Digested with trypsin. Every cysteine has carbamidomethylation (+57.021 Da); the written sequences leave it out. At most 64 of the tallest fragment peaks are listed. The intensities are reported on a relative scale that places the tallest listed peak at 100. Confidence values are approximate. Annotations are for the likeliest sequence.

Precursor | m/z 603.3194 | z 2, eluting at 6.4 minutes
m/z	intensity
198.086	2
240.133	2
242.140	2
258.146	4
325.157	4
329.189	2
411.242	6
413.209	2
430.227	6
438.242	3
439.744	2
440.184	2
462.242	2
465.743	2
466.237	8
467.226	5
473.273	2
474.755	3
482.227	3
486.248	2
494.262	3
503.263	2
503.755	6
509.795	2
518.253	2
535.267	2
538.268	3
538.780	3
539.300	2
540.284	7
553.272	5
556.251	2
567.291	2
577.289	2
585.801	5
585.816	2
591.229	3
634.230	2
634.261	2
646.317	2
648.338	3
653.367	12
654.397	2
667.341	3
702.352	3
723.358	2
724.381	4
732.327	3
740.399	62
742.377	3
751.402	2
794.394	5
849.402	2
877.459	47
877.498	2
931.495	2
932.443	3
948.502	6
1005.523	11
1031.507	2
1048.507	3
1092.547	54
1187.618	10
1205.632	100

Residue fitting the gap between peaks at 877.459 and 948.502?
The separation is 71.043, consistent with alanine (A) at residue mass 71.037.

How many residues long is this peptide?
11 residues in total.

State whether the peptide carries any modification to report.
No, none to report.

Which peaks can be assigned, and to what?
411.242 = y3 | 540.284 = y4 | 653.367 = y5 | 740.399 = y6 | 877.459 = y7 | 948.502 = y8 | 474.755 = y8 2+ | 1005.523 = y9 | 503.263 = y9 2+ | 1092.547 = y10 | 258.146 = b3 | 466.237 = b5 | 553.272 = b6 | 932.443 = b9 | 1031.507 = b10 | 430.227 = y7-H2O 2+ | 465.743 = y8-H2O 2+ | 494.262 = y9-H2O 2+ | 538.268 = y10-NH3 2+ | 240.133 = b3-H2O | 535.267 = b6-H2O | 648.338 = b7-H2O | 438.242 = a5 | 1205.632 = p

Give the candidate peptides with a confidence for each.
ISGAHSLEHVR
Match confidence: firm